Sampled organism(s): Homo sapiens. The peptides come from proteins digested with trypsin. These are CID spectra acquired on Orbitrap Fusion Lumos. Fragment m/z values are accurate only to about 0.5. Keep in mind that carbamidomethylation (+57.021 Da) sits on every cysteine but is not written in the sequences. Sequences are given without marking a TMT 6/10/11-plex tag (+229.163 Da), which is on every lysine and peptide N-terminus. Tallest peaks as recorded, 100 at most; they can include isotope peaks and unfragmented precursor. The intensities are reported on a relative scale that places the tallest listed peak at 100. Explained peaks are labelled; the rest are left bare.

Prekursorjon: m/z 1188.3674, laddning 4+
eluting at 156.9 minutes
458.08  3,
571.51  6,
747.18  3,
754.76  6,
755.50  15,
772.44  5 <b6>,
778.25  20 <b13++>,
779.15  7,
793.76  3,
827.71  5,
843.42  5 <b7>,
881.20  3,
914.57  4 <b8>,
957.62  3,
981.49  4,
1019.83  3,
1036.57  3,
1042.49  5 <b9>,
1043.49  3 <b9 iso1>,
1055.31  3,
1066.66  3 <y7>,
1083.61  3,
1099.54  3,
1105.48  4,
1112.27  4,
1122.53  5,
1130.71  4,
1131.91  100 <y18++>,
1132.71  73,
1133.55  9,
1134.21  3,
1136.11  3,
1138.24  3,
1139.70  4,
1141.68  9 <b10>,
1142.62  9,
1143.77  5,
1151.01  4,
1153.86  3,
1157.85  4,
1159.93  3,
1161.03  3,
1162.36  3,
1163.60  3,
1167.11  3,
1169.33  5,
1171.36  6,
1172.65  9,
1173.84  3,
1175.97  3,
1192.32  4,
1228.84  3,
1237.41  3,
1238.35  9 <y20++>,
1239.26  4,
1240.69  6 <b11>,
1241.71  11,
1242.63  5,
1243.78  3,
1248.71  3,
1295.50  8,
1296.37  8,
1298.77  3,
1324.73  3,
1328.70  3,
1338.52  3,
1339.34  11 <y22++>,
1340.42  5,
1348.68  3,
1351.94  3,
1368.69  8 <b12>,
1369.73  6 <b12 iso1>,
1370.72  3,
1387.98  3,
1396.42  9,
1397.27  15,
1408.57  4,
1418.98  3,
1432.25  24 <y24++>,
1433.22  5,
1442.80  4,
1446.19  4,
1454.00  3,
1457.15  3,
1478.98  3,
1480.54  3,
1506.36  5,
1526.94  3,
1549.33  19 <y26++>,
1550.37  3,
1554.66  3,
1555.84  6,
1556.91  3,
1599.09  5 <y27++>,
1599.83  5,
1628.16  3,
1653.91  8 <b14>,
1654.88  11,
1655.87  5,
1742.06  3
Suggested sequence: GSTPEAAAQVVQWVSFADSDIVPPASTWVFPTLGIMHHN(deam)K
How sure: 0.70
Alternatives: GSTPEAAAQVVQWVSFADSDIVPPASTWVFPTLGIMHHNK picked at isotope +1, probability 0.05